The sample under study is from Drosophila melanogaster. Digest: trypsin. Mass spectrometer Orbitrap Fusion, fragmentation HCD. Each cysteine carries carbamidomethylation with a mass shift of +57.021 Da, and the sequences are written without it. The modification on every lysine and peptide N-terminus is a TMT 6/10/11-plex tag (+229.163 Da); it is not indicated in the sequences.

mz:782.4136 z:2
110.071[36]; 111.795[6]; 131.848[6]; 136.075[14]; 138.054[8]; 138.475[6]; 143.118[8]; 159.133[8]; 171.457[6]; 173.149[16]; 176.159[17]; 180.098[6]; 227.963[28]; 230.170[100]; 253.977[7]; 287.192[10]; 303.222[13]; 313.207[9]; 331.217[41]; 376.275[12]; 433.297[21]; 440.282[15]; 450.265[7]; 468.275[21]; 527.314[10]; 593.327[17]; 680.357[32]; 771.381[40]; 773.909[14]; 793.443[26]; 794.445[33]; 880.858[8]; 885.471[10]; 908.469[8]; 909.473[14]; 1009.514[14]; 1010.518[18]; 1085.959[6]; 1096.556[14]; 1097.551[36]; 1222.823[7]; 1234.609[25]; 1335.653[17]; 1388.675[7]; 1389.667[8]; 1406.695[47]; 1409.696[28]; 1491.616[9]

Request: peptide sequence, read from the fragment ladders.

With m/z 782.4136 and charge 2+, the precursor has a neutral mass of 1562.813 Da.

y series, C-terminal end first, starting from the mass of water plus a proton (19.018):
y1 376.275: +357.257 = K(+229.16)
y2 433.297: +57.022 = G
y3 593.327: +160.030 = C(+57.02)
y4 680.357: +87.030 = S
y5 793.443: +113.086 = L/I
y6 908.469: +115.026 = D
y7 1009.514: +101.045 = T
y8 1096.556: +87.042 = S
The last y ion falls 467.26 short of MH+, which corresponds to possibly H + T, after taking off the terminal +229.16 (order not shown)

With a proton (1.007) as the starting point, the b ladder from the N-terminus reads:
b1 331.217: +330.210 = T with the terminal +229.16
b2 468.275: +137.058 = H
b 771.381: +303.106 = a gap that this step does not resolve

The matched sequence, THSTDLSCGK, has a theoretical mass of 1562.813 Da. Caveat: nothing in these steps tells L from I.

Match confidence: almost certain, 99%
Matched peaks: 110.07 imm H; 230.17 intact tag; 303.22 a1+; 331.22 b1+; 376.28 y1+; 433.30 y2+; 440.28 a2+; 450.27 b2-H2O+; 468.28 b2+; 527.31 a3+; 593.33 y3+; 680.36 y4+; 771.38 b5+; 793.44 y5+; 908.47 y6+; 1009.51 y7+; 1096.56 y8+